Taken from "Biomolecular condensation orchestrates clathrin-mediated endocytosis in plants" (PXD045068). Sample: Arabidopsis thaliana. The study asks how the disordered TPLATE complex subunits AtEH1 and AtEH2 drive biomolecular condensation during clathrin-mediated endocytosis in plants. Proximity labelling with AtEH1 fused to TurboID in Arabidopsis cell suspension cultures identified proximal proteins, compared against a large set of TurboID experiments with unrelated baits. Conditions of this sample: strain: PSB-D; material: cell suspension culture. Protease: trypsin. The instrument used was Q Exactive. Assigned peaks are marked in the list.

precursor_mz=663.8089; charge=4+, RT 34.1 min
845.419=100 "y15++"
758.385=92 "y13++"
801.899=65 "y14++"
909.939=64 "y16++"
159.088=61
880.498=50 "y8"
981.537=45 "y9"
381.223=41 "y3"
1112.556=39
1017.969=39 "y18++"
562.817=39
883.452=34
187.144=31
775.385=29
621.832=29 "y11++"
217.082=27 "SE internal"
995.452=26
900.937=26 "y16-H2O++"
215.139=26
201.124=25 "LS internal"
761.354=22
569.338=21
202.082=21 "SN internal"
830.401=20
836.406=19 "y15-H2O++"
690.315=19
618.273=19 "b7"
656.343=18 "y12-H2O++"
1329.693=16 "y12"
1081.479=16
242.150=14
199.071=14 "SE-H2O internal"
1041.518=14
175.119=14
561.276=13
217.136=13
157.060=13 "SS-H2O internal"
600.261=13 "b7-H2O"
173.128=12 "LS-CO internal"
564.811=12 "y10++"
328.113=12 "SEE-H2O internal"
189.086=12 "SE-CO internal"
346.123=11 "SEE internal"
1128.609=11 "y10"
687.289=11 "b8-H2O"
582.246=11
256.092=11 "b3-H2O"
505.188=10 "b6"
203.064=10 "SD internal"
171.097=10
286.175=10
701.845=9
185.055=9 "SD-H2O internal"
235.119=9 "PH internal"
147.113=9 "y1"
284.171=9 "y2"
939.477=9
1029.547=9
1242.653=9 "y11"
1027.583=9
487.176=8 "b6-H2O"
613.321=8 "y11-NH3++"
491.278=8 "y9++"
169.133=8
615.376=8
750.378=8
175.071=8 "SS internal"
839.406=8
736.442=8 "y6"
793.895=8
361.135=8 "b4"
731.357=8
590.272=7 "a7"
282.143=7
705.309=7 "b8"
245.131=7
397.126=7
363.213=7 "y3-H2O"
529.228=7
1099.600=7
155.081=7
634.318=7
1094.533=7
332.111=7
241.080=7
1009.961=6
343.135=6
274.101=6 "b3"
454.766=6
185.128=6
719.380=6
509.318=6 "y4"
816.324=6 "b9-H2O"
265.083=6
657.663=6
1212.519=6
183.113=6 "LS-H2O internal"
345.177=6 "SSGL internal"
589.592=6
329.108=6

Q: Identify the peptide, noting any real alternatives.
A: ASDSSGLSEESSWSNFTGSLNKPHK [99%]

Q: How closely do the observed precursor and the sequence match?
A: The computed m/z is 663.8098; the error is therefore -1.3 ppm.

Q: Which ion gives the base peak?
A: Identity of m/z 845.419: y15++ - the last 15 residues (SSWSNFTGSLNKPHK), charge 2+.

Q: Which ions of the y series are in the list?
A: y1, y2, y3, y4, y6, y8, y9, y10, y11, y12, y13, y14, y15, y16 and y18.